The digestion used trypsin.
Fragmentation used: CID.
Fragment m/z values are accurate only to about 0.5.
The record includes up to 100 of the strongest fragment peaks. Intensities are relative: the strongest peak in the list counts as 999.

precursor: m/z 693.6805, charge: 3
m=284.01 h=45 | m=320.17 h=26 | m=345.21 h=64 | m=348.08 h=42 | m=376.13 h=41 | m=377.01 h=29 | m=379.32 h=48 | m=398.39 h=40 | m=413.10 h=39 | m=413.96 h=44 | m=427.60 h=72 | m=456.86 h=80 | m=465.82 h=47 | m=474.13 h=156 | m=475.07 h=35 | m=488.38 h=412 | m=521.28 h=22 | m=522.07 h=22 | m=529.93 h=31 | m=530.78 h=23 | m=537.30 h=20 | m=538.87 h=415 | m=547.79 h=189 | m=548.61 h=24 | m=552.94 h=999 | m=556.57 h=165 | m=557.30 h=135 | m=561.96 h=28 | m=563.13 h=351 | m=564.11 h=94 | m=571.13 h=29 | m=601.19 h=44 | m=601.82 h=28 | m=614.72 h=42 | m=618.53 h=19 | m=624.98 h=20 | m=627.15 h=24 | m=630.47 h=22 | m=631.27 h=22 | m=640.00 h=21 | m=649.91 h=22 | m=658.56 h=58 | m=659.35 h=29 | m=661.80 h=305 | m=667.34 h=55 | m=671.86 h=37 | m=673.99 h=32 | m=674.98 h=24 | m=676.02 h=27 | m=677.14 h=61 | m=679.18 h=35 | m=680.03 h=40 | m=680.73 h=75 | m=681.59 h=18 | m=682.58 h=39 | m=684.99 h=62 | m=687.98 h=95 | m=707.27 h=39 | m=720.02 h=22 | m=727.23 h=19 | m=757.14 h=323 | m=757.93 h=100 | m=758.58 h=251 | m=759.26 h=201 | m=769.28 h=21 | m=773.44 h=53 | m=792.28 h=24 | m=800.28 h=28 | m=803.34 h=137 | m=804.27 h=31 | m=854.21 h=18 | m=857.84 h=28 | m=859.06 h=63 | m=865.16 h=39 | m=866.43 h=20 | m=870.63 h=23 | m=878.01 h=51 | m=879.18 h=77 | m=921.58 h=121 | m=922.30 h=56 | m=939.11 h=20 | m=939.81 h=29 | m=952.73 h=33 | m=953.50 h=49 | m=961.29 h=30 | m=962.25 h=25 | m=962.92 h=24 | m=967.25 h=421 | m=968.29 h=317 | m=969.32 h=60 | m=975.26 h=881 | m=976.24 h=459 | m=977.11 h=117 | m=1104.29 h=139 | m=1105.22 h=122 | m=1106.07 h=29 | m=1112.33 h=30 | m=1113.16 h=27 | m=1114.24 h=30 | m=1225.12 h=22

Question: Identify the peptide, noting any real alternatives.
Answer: [+229.1629]-DEPWPLHPWEPGSFR
Certainty: 99%

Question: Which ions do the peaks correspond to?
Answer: 552.94 (b7^2), 975.26 (y8), 976.24 (y8 M+1), 967.25 (b6), 488.38 (y8^2), 563.13 (y5), 757.14 (b4), 968.29 (b6 M+1), 661.80 (y11^2), 758.58 (b10^2), 547.79 (y9-18^2), 556.57 (y9^2), 474.13 (b2), 1104.29 (b7), 803.34 (y13^2), 1105.22 (b7 M+1), 564.11 (y5 M+1), 475.07 (b2 M+1), 1112.33 (y9), 571.13 (b3), 854.21 (b5)

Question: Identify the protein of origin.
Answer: Large ribosomal subunit protein uL3m (Mrpl3, Q99N95), residues 82 to 96.